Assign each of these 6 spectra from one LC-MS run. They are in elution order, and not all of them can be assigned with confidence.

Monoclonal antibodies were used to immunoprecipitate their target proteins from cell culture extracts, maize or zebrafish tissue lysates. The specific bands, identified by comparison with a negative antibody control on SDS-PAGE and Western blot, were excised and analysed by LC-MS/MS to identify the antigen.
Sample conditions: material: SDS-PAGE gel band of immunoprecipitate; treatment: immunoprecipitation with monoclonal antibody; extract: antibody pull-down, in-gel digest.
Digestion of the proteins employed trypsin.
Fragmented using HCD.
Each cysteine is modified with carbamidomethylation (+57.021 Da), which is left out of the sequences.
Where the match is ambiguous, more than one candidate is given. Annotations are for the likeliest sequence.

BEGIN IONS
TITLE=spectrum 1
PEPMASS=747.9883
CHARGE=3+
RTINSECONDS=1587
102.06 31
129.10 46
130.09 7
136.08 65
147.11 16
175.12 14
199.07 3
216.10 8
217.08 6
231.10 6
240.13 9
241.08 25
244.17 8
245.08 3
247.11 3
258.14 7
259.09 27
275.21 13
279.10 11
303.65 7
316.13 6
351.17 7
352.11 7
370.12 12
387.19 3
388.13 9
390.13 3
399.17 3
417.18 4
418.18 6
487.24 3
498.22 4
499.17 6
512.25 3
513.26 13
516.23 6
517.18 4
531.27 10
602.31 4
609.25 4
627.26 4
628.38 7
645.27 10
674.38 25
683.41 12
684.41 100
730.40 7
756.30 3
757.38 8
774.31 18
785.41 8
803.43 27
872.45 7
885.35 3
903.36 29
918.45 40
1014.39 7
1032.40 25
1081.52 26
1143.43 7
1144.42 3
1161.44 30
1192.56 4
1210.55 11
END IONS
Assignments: Imm-E at 102.06, y1-H2O at 129.10, y1-NH3 at 130.09, Imm-Y at 136.08, y1 at 147.11, internal-DE-CO at 217.08, internal-EE-CO at 231.10, b2-H2O at 240.13, internal-EE-H2O at 241.08, internal-DE at 245.08, b2 at 258.14, internal-EE at 259.09, y2 at 275.21, internal-YD at 279.10, internal-EEE-H2O at 370.12, b3 at 387.19, internal-EEE at 388.13, b4-H2O at 498.22, b4 at 516.23, internal-EEEE at 517.18, b5-H2O at 627.26, b5 at 645.27, y6 at 674.38, b6-H2O at 756.30, b6 at 774.31, y7-H2O at 785.41, y7 at 803.43, b7-H2O at 885.35, b7 at 903.36, y8 at 918.45, b8-H2O at 1014.39, b8 at 1032.40, y9 at 1081.52, b9-H2O at 1143.43, b9-NH3 at 1144.42, b9 at 1161.44, y10-H2O at 1192.56, y10 at 1210.55
Top candidate: KEEEEEEEEYDEGS(fo)NLKK (65%) or KEEEEEEEEYDEGSNLK(fo)K (20%) or something else (15%)
The fragments leave the site open.
Protein: Malectin (MLEC, Q14165)

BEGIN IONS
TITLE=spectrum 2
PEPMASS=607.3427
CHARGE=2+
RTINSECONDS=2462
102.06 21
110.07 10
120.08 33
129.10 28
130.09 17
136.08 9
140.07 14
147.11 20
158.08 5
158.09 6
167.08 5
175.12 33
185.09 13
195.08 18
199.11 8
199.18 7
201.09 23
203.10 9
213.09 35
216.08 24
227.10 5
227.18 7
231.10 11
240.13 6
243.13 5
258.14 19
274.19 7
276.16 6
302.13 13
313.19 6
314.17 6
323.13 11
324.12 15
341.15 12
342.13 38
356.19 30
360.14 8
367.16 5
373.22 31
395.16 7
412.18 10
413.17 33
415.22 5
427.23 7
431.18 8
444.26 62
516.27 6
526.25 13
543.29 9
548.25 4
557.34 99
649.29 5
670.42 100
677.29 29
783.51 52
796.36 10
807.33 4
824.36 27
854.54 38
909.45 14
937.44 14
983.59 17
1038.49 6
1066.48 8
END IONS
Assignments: a1 at 102.06, y1-NH3 at 158.09, y1 at 175.12, internal-PT at 199.11, internal-LI-CO at 199.18, internal-Q(deam)A at 201.09, a2 at 203.10, b2-H2O at 213.09, internal-LI at 227.18, b2 at 231.10, internal-TQ(deam)A at 302.13, internal-Q(deam)AL at 314.17, b3-H2O at 342.13, y3-NH3 at 356.19, b3 at 360.14, y3 at 373.22, b4-H2O at 413.17, internal-TQ(deam)AL at 415.22, y4-NH3 at 427.23, b4 at 431.18, y4 at 444.26, b5-H2O at 526.25, y5 at 557.34, y6 at 670.42, y7 at 783.51, y8 at 854.54, y9 at 983.59
Top candidate: ETQ(deam)ALILAPTR (99%)

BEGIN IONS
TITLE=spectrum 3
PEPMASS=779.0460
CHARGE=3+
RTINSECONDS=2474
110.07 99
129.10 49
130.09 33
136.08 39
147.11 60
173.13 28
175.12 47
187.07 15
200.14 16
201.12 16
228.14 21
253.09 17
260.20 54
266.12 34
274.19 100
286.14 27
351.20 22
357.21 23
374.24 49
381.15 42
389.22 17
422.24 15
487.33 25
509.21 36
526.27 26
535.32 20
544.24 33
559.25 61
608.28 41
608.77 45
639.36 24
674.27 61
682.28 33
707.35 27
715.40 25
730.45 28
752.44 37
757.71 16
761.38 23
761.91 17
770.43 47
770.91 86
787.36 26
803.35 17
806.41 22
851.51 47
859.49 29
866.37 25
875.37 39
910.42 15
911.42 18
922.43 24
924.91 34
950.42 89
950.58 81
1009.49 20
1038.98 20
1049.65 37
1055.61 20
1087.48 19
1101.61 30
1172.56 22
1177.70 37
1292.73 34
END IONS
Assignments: Imm-H at 110.07, y1-H2O at 129.10, y1-NH3 at 130.09, Imm-Y at 136.08, y1 at 147.11, internal-EG at 187.07, internal-IN-CO at 200.14, internal-IN at 228.14, y2 at 260.20, y3-NH3 at 357.21, y3 at 374.24, y4 at 487.33, b9++ at 544.24, b5 at 559.25, b10++ at 608.77, b6 at 674.27, b11++ at 682.28, y7 at 730.45, parent-CH4SO+++ at 757.71, b7 at 787.36, b13++ at 803.35, y8 at 859.49, b15-H2O++ at 866.37, b15++ at 875.37, a8 at 922.43, b16++ at 924.91, b8 at 950.42, y10-CH4SO at 1055.61, b9 at 1087.48, y10-H2O at 1101.61
Top candidate: TREGN(deam)DLYHEM(ox)IESGVINLK (90%)

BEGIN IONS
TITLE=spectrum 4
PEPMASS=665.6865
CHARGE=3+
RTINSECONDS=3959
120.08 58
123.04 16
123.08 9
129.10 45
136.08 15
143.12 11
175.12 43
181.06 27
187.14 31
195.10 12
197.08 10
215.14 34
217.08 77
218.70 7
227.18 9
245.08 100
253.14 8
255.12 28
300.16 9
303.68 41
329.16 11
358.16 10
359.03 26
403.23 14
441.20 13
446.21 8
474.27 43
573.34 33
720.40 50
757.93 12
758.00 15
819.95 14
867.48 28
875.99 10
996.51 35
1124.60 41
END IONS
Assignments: Imm-F at 120.08, y1 at 175.12, internal-LT-CO at 187.14, internal-LT at 215.14, a2 at 217.08, b2 at 245.08, internal-LEG at 300.16, b3 at 358.16, y3 at 403.23, b4-H2O at 441.20, y4 at 474.27, y5 at 573.34, y6 at 720.40, y7 at 867.48, y15++ at 875.99, y8 at 996.51, y9 at 1124.60
Top candidate: DELTLEGIKQ(deam)FFVAVER (99%)

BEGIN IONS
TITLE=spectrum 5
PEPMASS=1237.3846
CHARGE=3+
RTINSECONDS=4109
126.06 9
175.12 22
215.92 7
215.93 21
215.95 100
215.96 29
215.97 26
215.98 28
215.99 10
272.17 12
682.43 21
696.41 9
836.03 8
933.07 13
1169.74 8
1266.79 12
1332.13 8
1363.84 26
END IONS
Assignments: y1 at 175.12, y13++ at 682.43, y16++ at 836.03, y18++ at 933.07, y11 at 1169.74, y12 at 1266.79, y13 at 1363.84
Top candidate: AVLPPTLPQPASHFPPPPPPPPLPPPPPPLAPVLLR as its M+1 isotope (60%) or something else (40%)

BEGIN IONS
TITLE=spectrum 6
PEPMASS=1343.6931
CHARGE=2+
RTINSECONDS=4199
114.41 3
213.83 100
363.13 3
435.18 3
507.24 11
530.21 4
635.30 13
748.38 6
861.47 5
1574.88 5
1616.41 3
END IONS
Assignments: b4 at 635.30, b5 at 748.38, b6 at 861.47
Top candidate: RWQ(deam)YLLM(ox)AAEPYETIAFKVPSR (30%) or something else (70%)